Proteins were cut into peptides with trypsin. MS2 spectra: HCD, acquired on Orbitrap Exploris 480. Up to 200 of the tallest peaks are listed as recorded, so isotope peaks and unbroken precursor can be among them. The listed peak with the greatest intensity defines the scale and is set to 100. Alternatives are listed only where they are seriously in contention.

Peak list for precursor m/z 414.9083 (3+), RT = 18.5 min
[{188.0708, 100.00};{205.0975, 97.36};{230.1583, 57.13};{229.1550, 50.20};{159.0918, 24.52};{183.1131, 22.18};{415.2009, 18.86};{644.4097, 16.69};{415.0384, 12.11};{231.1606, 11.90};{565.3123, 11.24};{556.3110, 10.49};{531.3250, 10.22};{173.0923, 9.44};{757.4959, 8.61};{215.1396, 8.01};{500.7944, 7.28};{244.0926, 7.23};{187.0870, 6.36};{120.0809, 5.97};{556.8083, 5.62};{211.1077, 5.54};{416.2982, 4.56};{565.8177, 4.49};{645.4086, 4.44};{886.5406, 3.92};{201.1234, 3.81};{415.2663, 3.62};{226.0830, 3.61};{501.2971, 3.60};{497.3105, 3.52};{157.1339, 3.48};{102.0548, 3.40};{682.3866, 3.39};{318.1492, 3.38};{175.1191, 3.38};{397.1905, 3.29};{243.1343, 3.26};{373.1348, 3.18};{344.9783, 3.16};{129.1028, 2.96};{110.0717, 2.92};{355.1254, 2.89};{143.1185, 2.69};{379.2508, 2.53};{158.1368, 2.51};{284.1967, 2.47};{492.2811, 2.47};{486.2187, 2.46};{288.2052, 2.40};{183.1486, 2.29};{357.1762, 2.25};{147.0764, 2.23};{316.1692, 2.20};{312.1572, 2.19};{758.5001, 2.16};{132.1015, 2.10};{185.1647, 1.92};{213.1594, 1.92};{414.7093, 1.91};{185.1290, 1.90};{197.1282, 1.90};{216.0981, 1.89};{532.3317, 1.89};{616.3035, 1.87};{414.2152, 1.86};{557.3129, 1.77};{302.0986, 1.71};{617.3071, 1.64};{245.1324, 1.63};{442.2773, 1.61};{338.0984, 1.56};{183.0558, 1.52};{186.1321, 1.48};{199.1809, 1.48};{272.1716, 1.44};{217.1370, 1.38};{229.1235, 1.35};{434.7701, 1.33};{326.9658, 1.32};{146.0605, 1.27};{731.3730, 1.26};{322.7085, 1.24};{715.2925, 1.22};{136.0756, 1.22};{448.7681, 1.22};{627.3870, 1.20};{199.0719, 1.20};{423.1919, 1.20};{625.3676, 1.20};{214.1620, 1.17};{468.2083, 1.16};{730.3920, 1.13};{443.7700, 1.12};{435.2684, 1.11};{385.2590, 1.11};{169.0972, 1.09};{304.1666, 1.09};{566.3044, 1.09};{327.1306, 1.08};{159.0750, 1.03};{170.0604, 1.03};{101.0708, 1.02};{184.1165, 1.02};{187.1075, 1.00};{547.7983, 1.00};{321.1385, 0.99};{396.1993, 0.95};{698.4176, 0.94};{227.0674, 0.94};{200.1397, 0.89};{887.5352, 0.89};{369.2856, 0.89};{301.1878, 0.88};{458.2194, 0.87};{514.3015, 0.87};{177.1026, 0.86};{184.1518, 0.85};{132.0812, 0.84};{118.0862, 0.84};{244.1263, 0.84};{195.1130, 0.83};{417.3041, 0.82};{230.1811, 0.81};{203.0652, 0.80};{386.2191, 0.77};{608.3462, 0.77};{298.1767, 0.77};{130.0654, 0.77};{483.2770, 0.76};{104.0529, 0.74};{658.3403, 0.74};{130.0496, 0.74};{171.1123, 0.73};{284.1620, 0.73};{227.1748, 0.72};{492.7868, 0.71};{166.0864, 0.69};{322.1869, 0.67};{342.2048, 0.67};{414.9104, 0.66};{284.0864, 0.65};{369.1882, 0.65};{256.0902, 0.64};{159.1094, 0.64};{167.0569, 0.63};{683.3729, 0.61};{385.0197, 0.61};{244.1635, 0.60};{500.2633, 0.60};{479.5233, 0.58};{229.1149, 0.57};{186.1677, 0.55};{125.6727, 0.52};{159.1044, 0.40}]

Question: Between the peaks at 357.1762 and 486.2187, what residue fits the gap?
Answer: A gap of 129.0425 fits glutamate (E), residue mass 129.0426.

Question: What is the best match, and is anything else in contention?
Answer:
1. IENEIIDKIR	99%

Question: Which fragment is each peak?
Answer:
| m/z | ion |
|---|---|
| 644.4097 | y5 |
| 565.3123 | y9^2 |
| 556.3110 | y9-18^2 |
| 531.3250 | y4 |
| 757.4959 | y6 |
| 215.1396 | a2 |
| 500.7944 | y8^2 |
| 556.8083 | y9-18^2 isotope |
| 565.8177 | y9^2 isotope |
| 645.4086 | y5 isotope |
| 886.5406 | y7 |
| 501.2971 | y8^2 isotope |
| 102.0548 | imm(E) |
| 175.1191 | y1 |
| 243.1343 | b2 |
| 379.2508 | y6^2 |
| 492.2811 | y8-17^2 |
| 486.2187 | b4 |
| 288.2052 | y2 |
| 357.1762 | b3 |
| 758.5001 | y6 isotope |
| 532.3317 | y4 isotope |
| 557.3129 | y9-18^2 2nd isotope |
| 434.7701 | y7-18^2 |
| 322.7085 | y5^2 |
| 627.3870 | y5-17 |
| 468.2083 | b4-18 |
| 443.7700 | y7^2 |
| 435.2684 | y7-18^2 isotope |
| 200.1397 | y3-17^2 |
| 514.3015 | y4-17 |
| 492.7868 | y8-17^2 isotope |
| 414.9104 | precursor^3 |

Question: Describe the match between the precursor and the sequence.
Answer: m/z (calc) = 414.9066; error = +4.1 ppm.